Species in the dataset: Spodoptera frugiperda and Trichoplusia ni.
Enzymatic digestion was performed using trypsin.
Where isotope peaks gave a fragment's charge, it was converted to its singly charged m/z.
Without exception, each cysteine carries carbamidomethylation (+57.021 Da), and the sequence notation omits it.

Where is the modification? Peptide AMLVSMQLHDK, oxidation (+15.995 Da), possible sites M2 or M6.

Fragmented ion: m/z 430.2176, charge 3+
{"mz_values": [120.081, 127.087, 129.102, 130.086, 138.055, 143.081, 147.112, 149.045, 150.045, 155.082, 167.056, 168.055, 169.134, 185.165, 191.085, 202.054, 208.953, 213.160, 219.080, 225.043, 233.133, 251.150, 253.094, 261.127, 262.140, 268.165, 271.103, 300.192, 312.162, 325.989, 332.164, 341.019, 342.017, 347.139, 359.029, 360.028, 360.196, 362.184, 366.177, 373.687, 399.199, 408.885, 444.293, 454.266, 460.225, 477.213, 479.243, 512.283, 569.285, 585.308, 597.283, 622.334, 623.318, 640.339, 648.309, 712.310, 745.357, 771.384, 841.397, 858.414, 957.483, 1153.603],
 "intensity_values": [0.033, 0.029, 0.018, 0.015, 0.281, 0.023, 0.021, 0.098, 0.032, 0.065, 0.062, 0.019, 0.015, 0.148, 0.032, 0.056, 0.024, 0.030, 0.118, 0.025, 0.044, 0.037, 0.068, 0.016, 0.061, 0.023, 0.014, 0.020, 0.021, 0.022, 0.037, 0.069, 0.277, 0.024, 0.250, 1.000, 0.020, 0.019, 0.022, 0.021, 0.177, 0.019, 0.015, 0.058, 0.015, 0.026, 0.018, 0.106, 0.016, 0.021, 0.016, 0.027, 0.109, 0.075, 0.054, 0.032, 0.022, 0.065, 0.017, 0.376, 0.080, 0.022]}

Ion(s) b2 at 219.080, y7 at 858.414 and y8 at 957.483: match for M2, no match for M6. M2 bears the modification, and the peptide is AM[Oxidation]LVSMQLHDK.

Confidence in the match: 0.99
Fragment ions:
- 858.414: y7
- 399.199: y3
- 219.080: b2
- 623.318: y5-NH3
- 512.283: y4
- 957.483: y8
- 640.339: y5
- 771.384: y6
- 155.082: b2-CH4SO
- 262.140: y2
- 454.266: b5-CH4SO
- 332.164: b3
- 191.085: a2
- 622.334: y5-H2O
- 347.139: internal SMQ
- 268.165: b3-CH4SO
- 1153.603: y10-CH4SO
- 366.177: internal LHD
- 585.308: b6-CH4SO
- 312.162: y5-NH3^2+
- 147.112: y1
- 360.196: internal M[Oxidation]LV
- 300.192: internal LVS
- 408.885: p-CH4SO^3+
- 129.102: y1-H2O
- 479.243: y8^2+
- 460.225: internal SMQL
- 130.086: y1-NH3